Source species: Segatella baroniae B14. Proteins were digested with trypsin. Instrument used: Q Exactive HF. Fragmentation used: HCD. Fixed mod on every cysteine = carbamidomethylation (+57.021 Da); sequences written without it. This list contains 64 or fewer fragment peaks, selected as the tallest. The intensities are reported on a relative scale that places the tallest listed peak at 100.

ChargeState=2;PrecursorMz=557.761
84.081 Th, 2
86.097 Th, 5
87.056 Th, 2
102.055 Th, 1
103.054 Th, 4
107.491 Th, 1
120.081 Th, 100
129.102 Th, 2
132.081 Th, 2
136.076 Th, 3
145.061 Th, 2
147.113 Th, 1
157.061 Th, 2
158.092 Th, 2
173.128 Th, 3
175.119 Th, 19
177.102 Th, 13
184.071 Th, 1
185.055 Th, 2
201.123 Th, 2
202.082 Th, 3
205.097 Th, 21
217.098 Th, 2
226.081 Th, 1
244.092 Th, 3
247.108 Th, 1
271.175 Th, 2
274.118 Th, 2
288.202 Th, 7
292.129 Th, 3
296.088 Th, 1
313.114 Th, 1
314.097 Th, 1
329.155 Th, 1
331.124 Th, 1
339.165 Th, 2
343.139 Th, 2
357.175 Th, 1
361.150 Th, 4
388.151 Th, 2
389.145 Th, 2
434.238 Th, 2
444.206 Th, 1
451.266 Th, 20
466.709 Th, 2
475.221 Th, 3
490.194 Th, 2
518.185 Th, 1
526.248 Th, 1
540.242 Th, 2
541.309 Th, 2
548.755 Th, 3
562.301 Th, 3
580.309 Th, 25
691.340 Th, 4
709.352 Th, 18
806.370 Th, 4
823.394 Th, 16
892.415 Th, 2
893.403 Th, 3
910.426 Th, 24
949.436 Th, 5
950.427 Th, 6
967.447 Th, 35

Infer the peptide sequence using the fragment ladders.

The precursor at m/z 557.761, charge 2+, has a neutral mass of 1113.507 Da.

Here is the y series, read from the C-terminus and starting from water plus a proton (19.018):
y1 175.119: +156.101 = R
y2 288.202: +113.083 = L/I
y3 451.266: +163.064 = Y
y4 580.309: +129.043 = E
y5 709.352: +129.043 = E
y6 823.394: +114.042 = N
y7 910.426: +87.032 = S
y8 967.447: +57.021 = G
What remains between the final y ion and the whole peptide (MH+)? 147.07 = F

Reading the b ions from the N-terminus, with a proton (1.007) as the start:
b2 205.097: +204.090 = a gap that fits F + G (order open)
b3 292.129: +87.032 = S

The peptide that matches is FGSNEEYIR, with a calculated mass of 1113.509 Da. These steps cannot tell L from I.

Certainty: confident
Labelled peaks:
ion	m/z
Imm-F	120.081
y8	967.447
y4	580.309
y7	910.426
b2	205.097
y3	451.266
y1	175.119
y5	709.352
y6	823.394
a2	177.102
y2	288.202
y8-NH3	950.427
Imm-L/I	86.097
y8-H2O	949.436
y5-H2O	691.340
y6-NH3	806.370
b3	292.129
int NE	244.092
int SN	202.082
y8-H2O++	475.221
y7-NH3	893.403
y4-H2O	562.301
Imm-Y	136.076
precursor-H2O++	548.755
int GS	145.061
y2-NH3	271.175
Imm-N	87.056
b3-H2O	274.118
y7-H2O	892.415
y1-NH3	158.092
b4-NH3	389.145
y3-NH3	434.238
int NE-H2O	226.081
int SN-H2O	184.071
int SNE	331.124
Imm-E	102.055
b5-NH3	518.185
int SNE-H2O	313.114